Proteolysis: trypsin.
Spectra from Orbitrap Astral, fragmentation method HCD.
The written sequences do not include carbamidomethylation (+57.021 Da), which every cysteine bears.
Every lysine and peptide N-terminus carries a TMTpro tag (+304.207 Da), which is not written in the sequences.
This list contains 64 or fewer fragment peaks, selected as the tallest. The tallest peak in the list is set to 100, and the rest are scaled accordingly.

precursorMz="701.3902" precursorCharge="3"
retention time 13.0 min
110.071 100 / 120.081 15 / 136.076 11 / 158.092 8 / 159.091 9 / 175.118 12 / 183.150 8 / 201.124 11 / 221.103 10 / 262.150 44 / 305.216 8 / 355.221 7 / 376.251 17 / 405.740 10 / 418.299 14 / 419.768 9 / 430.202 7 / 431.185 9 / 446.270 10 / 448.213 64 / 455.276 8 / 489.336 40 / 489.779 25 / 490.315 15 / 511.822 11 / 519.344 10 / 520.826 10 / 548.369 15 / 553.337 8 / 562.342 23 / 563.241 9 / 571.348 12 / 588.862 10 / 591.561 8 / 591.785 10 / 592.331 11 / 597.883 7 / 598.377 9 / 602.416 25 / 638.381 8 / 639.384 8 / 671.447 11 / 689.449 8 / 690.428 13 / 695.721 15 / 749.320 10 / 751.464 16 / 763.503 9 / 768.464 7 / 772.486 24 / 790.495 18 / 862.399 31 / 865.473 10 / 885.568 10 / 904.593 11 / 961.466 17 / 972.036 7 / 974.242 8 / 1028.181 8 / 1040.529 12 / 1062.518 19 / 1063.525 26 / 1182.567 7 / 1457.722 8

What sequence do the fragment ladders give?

Converting the precursor at m/z 701.3902 (3+) to neutral mass gives 2101.149 Da.

y ladder (C-terminus first), start = water + proton (19.018):
y1 175.118: +156.100 = R
y2 262.150: +87.032 = S
y? 448.213: +186.063 = a gap that could be W, or A + D, or E + G
y? 563.241: +115.028 = D
y? 749.320: +186.079 = W
y? 862.399: +113.079 = L/I
y? 961.466: +99.067 = V
y? 1062.518: +101.052 = T
From the end of the y ladder to the whole peptide (MH+): 1039.64 = a stretch that the mass alone does not identify

b ladder from the N-terminus, baseline proton = 1.007:
b1 376.251: +375.244 = A with the terminal +304.21
b2 489.336: +113.085 = L/I
b3 602.416: +113.080 = L/I
b4 689.449: +87.033 = S
b5 790.495: +101.046 = T

The complement of y 1062.518 lies 250.15 from b 790.495: a gap that could be H + L/I

From these steps alone: ALLST[250.15 Da]TVLWD[186.063 Da]SR. Read L as L or I.

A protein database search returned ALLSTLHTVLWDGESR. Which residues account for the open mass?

250.15: LH, 250.143 by calculation
186.063: GE, 186.064 by calculation
The peptide's calculated mass is 2101.149 Da.

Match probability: 99%
Annotation: 110.07 [immonium H] | 158.09 [y1-NH3] | 159.09 [immonium W] | 175.12 [y1] | 201.12 [int(LS)] | 262.15 [y2] | 305.22 [cleaved tag] | 376.25 [b1] | 430.20 [y4-H2O] | 431.19 [y4-NH3] | 448.21 [y4] | 489.34 [b2] | 511.82 [b7-H2O^2] | 520.83 [b7^2] | 562.34 [b8-H2O^2] | 563.24 [y5] | 571.35 [b8^2] | 591.79 [y10-NH3^2] | 602.42 [b3] | 671.45 [b4-H2O] | 689.45 [b4] | 695.72 [p-NH3^3] | 749.32 [y6] | 772.49 [b5-H2O] | 790.50 [b5] | 862.40 [y7] | 885.57 [b6-H2O] | 961.47 [y8] | 1062.52 [y9]